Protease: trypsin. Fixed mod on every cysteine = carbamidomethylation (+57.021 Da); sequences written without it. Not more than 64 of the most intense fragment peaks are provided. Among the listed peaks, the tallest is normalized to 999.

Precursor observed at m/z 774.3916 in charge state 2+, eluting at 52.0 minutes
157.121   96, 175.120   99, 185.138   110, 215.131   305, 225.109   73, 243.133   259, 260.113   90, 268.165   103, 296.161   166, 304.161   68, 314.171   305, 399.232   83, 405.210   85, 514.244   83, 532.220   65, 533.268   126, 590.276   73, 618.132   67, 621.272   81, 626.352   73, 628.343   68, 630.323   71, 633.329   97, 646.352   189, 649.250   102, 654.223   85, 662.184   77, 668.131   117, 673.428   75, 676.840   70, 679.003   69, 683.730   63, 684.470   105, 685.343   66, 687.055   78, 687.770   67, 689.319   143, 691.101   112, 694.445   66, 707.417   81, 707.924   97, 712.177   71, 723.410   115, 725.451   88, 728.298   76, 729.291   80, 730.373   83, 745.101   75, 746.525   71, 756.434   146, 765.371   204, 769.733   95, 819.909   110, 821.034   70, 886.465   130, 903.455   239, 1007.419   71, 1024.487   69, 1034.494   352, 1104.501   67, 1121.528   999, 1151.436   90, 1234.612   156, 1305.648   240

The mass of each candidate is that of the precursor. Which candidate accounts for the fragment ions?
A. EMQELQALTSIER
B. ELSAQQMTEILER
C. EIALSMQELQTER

C = EIALSMQELQTER. Matches among the b and y ions: 2 for A, 4 for B and 12 for C.

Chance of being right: 0.99
Peak identities: 175.12 (y1), 304.16 (y2), 405.21 (y3), 533.27 (y4), 646.35 (y5), 903.46 (y7), 1034.49 (y8), 1121.53 (y9), 1234.61 (y10), 1305.65 (y11), 243.13 (b2), 314.17 (b3), 628.34 (y5-H2O), 1104.50 (y9-NH3), 296.16 (b3-H2O)